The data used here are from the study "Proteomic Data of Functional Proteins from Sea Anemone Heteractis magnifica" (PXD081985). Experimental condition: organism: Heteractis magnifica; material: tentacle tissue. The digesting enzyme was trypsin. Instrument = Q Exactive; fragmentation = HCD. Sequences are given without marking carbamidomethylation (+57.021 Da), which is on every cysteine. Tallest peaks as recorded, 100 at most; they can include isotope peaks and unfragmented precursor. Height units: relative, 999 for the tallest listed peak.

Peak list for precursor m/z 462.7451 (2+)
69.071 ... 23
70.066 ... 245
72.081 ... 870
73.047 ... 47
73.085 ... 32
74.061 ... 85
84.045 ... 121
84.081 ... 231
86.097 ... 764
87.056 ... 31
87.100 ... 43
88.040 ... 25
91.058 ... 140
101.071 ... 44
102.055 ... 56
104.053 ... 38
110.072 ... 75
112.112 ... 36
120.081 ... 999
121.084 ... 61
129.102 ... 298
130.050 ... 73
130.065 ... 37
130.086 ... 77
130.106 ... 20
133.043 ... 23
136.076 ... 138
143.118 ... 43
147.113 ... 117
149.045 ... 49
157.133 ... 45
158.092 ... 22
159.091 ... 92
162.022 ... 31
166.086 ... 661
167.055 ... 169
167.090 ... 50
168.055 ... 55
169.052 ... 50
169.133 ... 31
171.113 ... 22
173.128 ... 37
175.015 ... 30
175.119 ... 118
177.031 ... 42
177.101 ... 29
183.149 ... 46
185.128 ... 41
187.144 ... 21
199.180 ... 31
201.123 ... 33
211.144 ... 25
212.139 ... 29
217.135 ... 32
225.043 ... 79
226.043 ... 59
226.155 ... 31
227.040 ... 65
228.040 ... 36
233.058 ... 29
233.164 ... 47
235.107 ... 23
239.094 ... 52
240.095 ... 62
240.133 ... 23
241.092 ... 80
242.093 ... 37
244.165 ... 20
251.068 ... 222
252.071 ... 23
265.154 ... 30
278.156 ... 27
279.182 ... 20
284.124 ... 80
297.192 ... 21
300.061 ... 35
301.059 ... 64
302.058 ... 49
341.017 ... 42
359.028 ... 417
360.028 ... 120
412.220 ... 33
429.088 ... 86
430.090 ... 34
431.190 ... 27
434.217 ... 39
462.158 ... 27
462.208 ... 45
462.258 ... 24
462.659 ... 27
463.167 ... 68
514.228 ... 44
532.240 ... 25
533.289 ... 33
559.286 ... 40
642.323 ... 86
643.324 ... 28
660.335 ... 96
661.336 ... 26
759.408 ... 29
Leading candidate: KPADFTVF
Est. probability: 70%
Alternatives: other (30%)
Annotation:
Imm-P 70.07
Imm-V 72.08
Imm-V isotope 73.09
Imm-T 74.06
Imm-K-NH3 84.08
Imm-D 88.04
Imm-F 120.08
Imm-F isotope 121.08
y1 166.09
y1 isotope 167.09
b2 226.16
y2 265.15
b3-H2O 279.18
int(PAD) 284.12
b3 297.19
b4 412.22
int(PADF) 431.19
int(PADFT) 532.24
b5 559.29
b6-H2O 642.32
b6-H2O isotope 643.32
b6 660.34
b6 isotope 661.34
b7 759.41